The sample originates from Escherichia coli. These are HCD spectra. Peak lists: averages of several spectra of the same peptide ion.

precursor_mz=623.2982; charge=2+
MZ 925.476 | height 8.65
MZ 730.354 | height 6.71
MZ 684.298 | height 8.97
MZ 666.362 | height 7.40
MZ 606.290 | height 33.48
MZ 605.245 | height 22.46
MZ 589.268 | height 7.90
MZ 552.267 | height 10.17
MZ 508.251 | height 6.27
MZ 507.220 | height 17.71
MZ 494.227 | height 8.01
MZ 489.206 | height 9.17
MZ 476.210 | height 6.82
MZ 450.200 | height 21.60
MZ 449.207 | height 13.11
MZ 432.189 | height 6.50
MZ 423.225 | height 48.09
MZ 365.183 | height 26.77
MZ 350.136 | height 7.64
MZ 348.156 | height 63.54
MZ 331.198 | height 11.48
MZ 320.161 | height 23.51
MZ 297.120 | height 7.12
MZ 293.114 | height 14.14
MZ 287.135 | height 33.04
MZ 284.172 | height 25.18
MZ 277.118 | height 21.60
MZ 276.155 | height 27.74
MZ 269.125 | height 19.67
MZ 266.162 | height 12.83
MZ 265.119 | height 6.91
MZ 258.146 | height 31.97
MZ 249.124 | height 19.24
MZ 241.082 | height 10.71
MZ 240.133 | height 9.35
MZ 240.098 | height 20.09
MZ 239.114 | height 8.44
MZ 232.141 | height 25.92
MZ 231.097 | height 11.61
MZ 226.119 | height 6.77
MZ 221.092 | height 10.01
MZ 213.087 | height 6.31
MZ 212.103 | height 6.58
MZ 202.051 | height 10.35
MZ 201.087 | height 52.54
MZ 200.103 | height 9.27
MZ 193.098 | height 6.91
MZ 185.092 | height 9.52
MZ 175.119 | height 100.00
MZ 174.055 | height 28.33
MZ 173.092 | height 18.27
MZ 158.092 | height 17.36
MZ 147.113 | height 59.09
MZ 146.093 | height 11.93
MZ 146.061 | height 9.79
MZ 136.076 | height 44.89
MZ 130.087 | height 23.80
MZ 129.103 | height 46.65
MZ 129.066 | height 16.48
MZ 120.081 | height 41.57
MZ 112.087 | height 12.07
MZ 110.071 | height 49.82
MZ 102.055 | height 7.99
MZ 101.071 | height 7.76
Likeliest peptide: QQGTTADM(ox)IHK
Certainty: fairly high
Not ruled out: none close
Formula: C50H84N16O19S
Calculated monoisotopic mass: 1244.5819 Da
Bond coverage: 3 of 10
Organism: Escherichia coli
Order not shown by the fragments: Q1-T5, A6-I9
Peak labels:
* 101.071 = a1
* 110.071 = imm H
* 129.103 = y1-H2O
* 130.087 = y1-NH3
* 147.113 = y1
* 239.114 = b2-H2O
* 240.098 = b2-NH3
* 266.162 = y2-H2O
* 284.172 = y2
* 297.120 = b3-NH3
* 666.362 = y6-CH4SO
* 684.298 = b7-H2O
* 730.354 = y6
* 925.476 = y9-CH4SO